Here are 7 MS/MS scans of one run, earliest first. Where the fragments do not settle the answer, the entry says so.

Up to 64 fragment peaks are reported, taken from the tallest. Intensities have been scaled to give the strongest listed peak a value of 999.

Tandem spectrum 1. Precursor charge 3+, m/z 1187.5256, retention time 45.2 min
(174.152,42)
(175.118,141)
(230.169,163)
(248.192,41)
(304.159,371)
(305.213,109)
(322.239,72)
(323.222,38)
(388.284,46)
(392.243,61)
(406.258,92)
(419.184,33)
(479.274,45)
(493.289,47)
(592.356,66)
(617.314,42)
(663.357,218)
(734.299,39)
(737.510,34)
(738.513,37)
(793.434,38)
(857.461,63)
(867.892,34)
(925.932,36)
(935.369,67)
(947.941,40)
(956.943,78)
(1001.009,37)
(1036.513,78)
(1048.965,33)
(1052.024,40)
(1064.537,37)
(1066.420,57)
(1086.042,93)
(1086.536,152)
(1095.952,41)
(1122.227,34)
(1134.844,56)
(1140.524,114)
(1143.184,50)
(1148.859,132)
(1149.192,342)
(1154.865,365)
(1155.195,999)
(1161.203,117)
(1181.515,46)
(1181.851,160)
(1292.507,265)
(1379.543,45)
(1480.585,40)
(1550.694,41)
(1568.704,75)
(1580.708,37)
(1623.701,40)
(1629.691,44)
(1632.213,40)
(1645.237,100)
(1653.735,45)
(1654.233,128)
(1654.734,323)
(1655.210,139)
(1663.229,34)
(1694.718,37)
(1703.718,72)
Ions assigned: 175.118 = y1 +R, 304.159 = y2 +E, 419.184 = y3 +D, 734.299 = y6 +SNN, 935.369 = y8 +SN, 1066.420 = y9 +M, 1292.507 = y11 +PE, 1379.543 = y12 +S, 1480.585 = y13 +T, 956.943 = y14^2 +K[TMTpro], 392.243 = b1 +[TMTpro]-S, 479.274 = b2 +S, 592.356 = b3 +L, 793.434 = b5 +SN, 1036.513 = b7 +NE, 947.941 = y14-H2O^2, 1550.694 = b12-H3PO4, 1086.042 = b15-H3PO4^2, 1154.865 = p-H3PO4^3, 1181.515 = p-H2O^3, 1181.851 = p-NH3^3, 305.213 = intact tag, 1086.536 = b15-H3PO4^2+i, 1155.195 = p-H3PO4^3+i
Best match: [TMTpro]-SSLSNNEC[Carbamidomethyl]GS[Phospho]LDK[TMTpro]TSPEMSNSNNDER
Assignment confidence: more likely than not, 75%
Other possibilities: [TMTpro]-SSLSNNEC[Carbamidomethyl]GSLDK[TMTpro]TS[Phospho]PEMSNSNNDER (less likely, 10%); [TMTpro]-SSLSNNEC[Carbamidomethyl]GSLDK[TMTpro]T[Phospho]SPEMSNSNNDER (less likely, 10%)
Positional isomers that this scan does not fully resolve.
Protein match: Telomere-associated protein RIF1 (RIF1, Q5UIP0)
Precursor neutral mass: 3559.555 Da

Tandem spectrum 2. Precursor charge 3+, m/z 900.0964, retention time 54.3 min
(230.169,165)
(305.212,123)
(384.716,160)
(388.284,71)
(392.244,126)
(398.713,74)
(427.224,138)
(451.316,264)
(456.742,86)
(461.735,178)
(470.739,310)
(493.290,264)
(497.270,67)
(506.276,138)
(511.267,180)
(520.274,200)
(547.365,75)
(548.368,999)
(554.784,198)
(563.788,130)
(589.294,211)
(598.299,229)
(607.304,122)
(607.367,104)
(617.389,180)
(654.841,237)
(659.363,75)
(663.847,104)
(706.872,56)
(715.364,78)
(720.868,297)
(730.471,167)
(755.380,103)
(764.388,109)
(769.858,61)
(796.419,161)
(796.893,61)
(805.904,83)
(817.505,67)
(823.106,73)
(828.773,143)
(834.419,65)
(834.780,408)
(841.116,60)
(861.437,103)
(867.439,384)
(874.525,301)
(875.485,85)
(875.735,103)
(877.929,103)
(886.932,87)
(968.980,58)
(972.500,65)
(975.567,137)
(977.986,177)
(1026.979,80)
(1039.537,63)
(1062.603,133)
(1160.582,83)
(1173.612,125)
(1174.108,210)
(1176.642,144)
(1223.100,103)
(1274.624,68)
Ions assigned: 451.316 = y1 +K[TMTpro], 548.368 = y2 +P, 715.364 = y3 +S[Phospho], 972.500 = y6 +GSL, 1160.582 = y8 +ST, 1274.624 = y9 +N, 392.244 = b1 +[TMTpro]-S, 493.290 = b2 +T, 769.858 = b12^2, 617.389 = y3-H3PO4, 730.471 = y4-H3PO4, 817.505 = y5-H3PO4, 874.525 = y6-H3PO4, 975.567 = y7-H3PO4, 1062.603 = y8-H3PO4, 1176.642 = y9-H3PO4, 659.363 = b4-H3PO4, 796.419 = b5-H3PO4, 398.713 = b5-H3PO4^2, 427.224 = b6-H3PO4^2, 470.739 = b7-H3PO4^2, 1039.537 = b8-H3PO4, 520.274 = b8-H3PO4^2, 563.788 = b9-H3PO4^2, 607.304 = b10-H3PO4^2, 663.847 = b11-H3PO4^2, 720.868 = b12-H3PO4^2, 764.388 = b13-H3PO4^2, 886.932 = b16-H3PO4^2, 1026.979 = b18-H3PO4^2, 867.439 = p-H3PO4^3, 305.212 = intact tag
Best match: [TMTpro]-STPS[Phospho]HGSVSSLNSTGSLS[Phospho]PK[TMTpro]
Assignment confidence: highly likely, 95%
Elemental formula: C95[13C]14H184N26[15N]4O44P2
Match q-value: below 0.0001
Precursor neutral mass: 2697.267 Da

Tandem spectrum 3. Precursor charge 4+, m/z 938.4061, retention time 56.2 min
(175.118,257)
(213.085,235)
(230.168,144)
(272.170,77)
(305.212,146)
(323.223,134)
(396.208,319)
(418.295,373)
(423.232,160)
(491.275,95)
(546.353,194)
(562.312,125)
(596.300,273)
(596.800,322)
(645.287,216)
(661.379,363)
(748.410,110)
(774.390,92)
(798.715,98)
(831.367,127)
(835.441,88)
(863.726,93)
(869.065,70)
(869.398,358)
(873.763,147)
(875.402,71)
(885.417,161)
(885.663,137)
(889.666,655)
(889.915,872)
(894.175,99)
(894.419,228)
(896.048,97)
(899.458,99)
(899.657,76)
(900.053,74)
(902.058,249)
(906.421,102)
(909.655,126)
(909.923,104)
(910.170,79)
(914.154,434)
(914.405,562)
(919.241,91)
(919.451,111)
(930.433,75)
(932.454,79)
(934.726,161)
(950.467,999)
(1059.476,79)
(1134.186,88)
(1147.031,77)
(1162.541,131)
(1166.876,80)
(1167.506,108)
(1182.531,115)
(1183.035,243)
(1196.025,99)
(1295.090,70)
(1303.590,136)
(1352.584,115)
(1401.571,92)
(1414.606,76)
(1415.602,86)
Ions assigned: 175.118 = y1 +R, 423.232 = y3 +FT, 396.208 = y6^2 +PRD, 645.287 = y10^2, 418.295 = b1 +[TMTpro]-L, 546.353 = b2 +Q, 661.379 = b3 +D, 748.410 = b4 +S, 835.441 = b5 +S, 950.467 = b6 +D, 1162.541 = b8 +PD, 774.390 = y6-NH3, 596.300 = y10-H3PO4^2, 932.454 = b6-H2O, 1303.590 = b10-NH3, 1182.531 = b20-H3PO4^2, 305.212 = intact tag, 596.800 = y10-H3PO4^2+i, 1183.035 = b20-H3PO4^2+i
Best match: [TMTpro]-LQDSSDPDTGSEEEGSSRLS[Phospho]PPHS[Phospho]PRDFTR
Assignment confidence: more likely than not, 65%
Other possibilities: [TMTpro]-LQDSSDPDTGSEEEGSS[Phospho]RLSPPHS[Phospho]PRDFTR (less likely, 5%); [TMTpro]-LQDSSDPDTGSEEEGS[Phospho]SRLSPPHS[Phospho]PRDFTR (less likely, 5%); [TMTpro]-LQDSSDPDTGS[Phospho]EEEGSSRLSPPHS[Phospho]PRDFTR (less likely, 5%)
Positional isomers that this scan does not fully resolve.
Precursor neutral mass: 3749.595 Da

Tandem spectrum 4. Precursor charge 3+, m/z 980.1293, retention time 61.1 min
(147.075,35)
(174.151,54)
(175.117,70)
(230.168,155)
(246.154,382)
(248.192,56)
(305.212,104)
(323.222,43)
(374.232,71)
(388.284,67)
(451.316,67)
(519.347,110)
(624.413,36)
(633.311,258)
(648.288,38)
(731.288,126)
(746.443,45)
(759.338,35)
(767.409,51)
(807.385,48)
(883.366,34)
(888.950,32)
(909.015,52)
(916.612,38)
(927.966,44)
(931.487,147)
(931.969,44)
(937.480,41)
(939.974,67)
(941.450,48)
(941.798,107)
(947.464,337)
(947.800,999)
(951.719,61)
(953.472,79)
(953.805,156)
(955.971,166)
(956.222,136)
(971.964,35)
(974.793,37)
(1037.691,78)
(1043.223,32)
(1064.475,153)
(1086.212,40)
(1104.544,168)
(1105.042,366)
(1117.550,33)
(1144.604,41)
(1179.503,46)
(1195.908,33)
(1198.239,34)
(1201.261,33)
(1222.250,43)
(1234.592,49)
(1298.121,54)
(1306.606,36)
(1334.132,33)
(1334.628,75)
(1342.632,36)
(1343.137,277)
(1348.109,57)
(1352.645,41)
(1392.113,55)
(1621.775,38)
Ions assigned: 175.117 = y1 +R, 246.154 = y2 +A, 648.288 = y6, 1064.475 = y10, 1179.503 = y11 +D, 1104.544 = y17^2, 731.288 = b4, 633.311 = b4-H3PO4, 1298.121 = b19-H3PO4^2, 947.464 = p-H3PO4^3, 305.212 = intact tag, 947.800 = p-H3PO4^3+i, 1105.042 = y17^2+i
Best match: [TMTpro]-S[Phospho]SGDPEQIK[TMTpro]EDSLSEESADAR
Assignment confidence: more likely than not, 75%
Other possibilities: [TMTpro]-SS[Phospho]GDPEQIK[TMTpro]EDSLSEESADAR (less likely, 10%)
Positional isomers that this scan does not fully resolve.
Protein match: Serine/threonine-protein kinase RIO2 (RIOK2, Q9BVS4)
Precursor neutral mass: 2937.366 Da

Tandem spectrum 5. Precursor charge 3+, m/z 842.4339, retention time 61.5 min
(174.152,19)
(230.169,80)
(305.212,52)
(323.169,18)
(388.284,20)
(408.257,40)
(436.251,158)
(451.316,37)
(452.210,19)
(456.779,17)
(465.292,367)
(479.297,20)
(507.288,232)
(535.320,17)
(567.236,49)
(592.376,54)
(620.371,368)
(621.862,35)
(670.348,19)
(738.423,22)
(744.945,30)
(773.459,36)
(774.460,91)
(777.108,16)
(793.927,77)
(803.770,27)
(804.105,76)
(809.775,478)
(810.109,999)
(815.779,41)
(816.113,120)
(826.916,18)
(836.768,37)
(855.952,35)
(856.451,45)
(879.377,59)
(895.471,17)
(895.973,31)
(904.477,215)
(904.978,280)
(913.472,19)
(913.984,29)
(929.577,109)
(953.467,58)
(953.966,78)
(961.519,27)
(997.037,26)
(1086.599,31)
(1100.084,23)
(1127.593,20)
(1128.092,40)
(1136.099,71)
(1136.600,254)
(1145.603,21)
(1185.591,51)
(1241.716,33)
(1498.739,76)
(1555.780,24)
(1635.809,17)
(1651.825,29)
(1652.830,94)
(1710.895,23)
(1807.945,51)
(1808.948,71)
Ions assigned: 451.316 = y1 +K[TMTpro], 929.577 = y5, 465.292 = y5^2, 670.348 = y9^2, 953.467 = y14^2, 436.251 = b1 +[TMTpro]-M, 507.288 = b2 +A, 620.371 = b3 +L, 456.779 = y5-NH3^2, 535.320 = y7-H3PO4^2, 1241.716 = y9-H3PO4, 1710.895 = y13-H3PO4, 855.952 = y13-H3PO4^2, 1807.945 = y14-H3PO4, 904.477 = y14-H3PO4^2, 1498.739 = b12-H3PO4, 408.257 = a1, 479.297 = a2, 592.376 = a3, 809.775 = p-H3PO4^3, 323.169 = internal PPQ, 452.210 = internal PPQE, 567.236 = internal PPQED, 305.212 = intact tag, 810.109 = p-H3PO4^3+i, 856.451 = y13-H3PO4^2+i, 904.978 = y14-H3PO4^2+i, 953.966 = y14^2+i, 1808.948 = y14-H3PO4+i
Best match: [TMTpro]-MALPPQEDATAS[Phospho]PPRQK[TMTpro]
Assignment confidence: almost certain, 99%
Elemental formula: C94[13C]14H180N25[15N]4O35PS
Protein match: Serine/arginine repetitive matrix protein 2 (SRRM2, Q9UQ35)
Precursor neutral mass: 2524.280 Da

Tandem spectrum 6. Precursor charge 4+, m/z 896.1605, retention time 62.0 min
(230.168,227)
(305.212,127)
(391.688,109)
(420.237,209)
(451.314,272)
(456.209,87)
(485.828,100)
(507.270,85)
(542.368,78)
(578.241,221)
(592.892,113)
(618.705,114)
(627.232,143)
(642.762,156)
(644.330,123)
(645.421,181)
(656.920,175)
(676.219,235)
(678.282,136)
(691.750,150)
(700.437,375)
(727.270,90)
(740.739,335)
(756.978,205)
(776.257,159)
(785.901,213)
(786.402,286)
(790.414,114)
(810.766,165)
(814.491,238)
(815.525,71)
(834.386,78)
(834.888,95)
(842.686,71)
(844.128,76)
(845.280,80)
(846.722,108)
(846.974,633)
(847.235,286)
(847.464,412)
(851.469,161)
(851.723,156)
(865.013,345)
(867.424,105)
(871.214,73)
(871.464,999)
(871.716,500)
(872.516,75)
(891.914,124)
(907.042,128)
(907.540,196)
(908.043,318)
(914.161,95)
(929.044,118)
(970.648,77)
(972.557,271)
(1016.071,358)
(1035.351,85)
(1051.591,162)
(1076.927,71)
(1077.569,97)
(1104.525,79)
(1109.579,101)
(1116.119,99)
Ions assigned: 451.314 = y1 +K[TMTpro], 970.648 = y3 +SK[TMTpro], 485.828 = y3^2, 542.368 = y4^2 +I, 592.892 = y5^2 +T, 656.920 = y6^2 +Q, 700.437 = y7^2 +S, 756.978 = y8^2 +L, 814.491 = y9^2 +D, 865.013 = y10^2 +T, 929.044 = y11^2 +Q, 972.557 = y12^2 +S, 1016.071 = y13^2 +S, 1051.591 = y14^2 +A, 1116.119 = y15^2 +E, 420.237 = b1 +[TMTpro]-D, 507.270 = b2 +S, 644.330 = b3 +H, 618.705 = b7^2, 676.219 = b8^2 +D, 740.739 = b9^2 +E, 776.257 = b10^2 +A, 1035.351 = b15^2, 627.232 = b8-H3PO4^2, 691.750 = b9-H3PO4^2, 727.270 = b10-H3PO4^2, 810.766 = b11-H2O^2, 891.914 = p-NH3^4, 305.212 = intact tag
Best match: [TMTpro]-DSHS[Phospho]S[Phospho]EEDEASSQTDLSQTISK[TMTpro]K[TMTpro]
Assignment confidence: almost certain, 98%
Elemental formula: C123[13C]21H238N32[15N]6O62P2
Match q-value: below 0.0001
Protein match: Torsin-1A-interacting protein 1 (TOR1AIP1, Q5JTV8)
Precursor neutral mass: 3580.613 Da

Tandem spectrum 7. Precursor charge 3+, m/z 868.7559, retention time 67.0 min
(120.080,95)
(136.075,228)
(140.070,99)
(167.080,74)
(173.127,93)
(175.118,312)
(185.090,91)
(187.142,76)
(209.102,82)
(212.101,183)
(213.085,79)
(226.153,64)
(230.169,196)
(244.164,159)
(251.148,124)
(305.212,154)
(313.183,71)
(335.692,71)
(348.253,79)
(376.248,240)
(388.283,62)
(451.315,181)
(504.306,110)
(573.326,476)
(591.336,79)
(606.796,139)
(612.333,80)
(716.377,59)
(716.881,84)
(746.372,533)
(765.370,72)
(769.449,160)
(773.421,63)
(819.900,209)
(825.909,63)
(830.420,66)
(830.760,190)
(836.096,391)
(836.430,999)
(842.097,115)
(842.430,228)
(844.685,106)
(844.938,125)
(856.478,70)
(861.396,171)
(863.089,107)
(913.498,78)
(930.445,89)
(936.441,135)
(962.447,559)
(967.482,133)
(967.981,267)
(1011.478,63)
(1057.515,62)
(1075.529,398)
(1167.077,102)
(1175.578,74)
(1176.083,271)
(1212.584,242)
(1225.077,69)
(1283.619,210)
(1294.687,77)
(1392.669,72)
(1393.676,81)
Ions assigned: 175.118 = y1 +R, 746.372 = y7, 861.396 = y8 +D, 962.447 = y9 +T, 1075.529 = y10 +L, 1212.584 = y11 +H, 606.796 = y11^2, 1283.619 = y12 +A, 825.909 = y16^2, 967.482 = y19^2 +PVS, 376.248 = b1 +[TMTpro]-A, 504.306 = b2 +Q, 1011.478 = b7, 1392.669 = b11, 765.370 = b12^2 +H, 1057.515 = y10-H2O, 573.326 = b3-H3PO4, 769.449 = b5-H3PO4, 856.478 = b6-H3PO4, 936.441 = b6-H2O, 913.498 = b7-H3PO4, 1294.687 = b11-H3PO4, 716.377 = b12-H3PO4^2, 348.253 = a1, 836.096 = p-H3PO4^3, 209.102 = internal AH, 212.101 = internal PN, 251.148 = internal HL, 305.212 = intact tag, 716.881 = b12-H3PO4^2+i, 836.430 = p-H3PO4^3+i, 967.981 = y19^2+i, 1393.676 = b11+i
Best match: [TMTpro]-AQS[Phospho]PVSGPNVAHLTDGATLNDR
Assignment confidence: almost certain, 99%
Elemental formula: C100[13C]7H176N31[15N]2O40P
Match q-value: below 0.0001
Protein match: Intermembrane lipid transfer protein VPS13D (VPS13D, Q5THJ4)
Precursor neutral mass: 2603.246 Da

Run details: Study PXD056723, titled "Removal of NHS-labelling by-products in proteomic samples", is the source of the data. The study covers Homo sapiens and Bos taurus. Experimental condition: strain: Expi293; material: cell line tryptic peptides; treatment: pooled quench conditions; extract: phosphopeptide enriched (Zr IMAC); pooled channels: Tris, hydroxylamine, methylamine quench. The digestion used trypsin. Mass spectrometer: Orbitrap Ascend. Fragmentation method: HCD.